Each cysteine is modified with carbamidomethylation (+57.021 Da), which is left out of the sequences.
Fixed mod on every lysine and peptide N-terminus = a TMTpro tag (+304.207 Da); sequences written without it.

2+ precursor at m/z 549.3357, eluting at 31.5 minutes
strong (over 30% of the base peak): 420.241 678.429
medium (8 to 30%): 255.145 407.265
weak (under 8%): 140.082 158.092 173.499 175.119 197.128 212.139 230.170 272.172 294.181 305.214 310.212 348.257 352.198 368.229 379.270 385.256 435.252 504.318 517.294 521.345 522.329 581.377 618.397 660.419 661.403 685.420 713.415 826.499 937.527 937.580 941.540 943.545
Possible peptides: {"DPPVLPR": "almost certain, 98%"}
Formula: C44[13C]7H85N11[15N]2O13; Calculated monoisotopic mass: 1096.6565 Da; Error: +0.3 ppm; Matched intensity: 86%; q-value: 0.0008; Observed mass: 1096.657 Da
Assignments:
y1-NH3: 158.092
y1: 175.119
int(PV): 197.128
y2-NH3: 255.145
y2: 272.172
int(PPV): 294.181
whole tag: 305.214
int(PVL): 310.212
y3-NH3: 368.229
y3: 385.256
int(PPVL): 407.265
b1: 420.241
int(PPVLP): 504.318
b2: 517.294
y5: 581.377
y6-NH3: 661.403
y6: 678.429
a4: 685.420
b4: 713.415
b5: 826.499

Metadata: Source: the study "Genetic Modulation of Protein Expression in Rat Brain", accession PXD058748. Sample origin: Rattus norvegicus. The digest was prepared with trypsin. Spectra were recorded on Orbitrap Fusion using HCD fragmentation.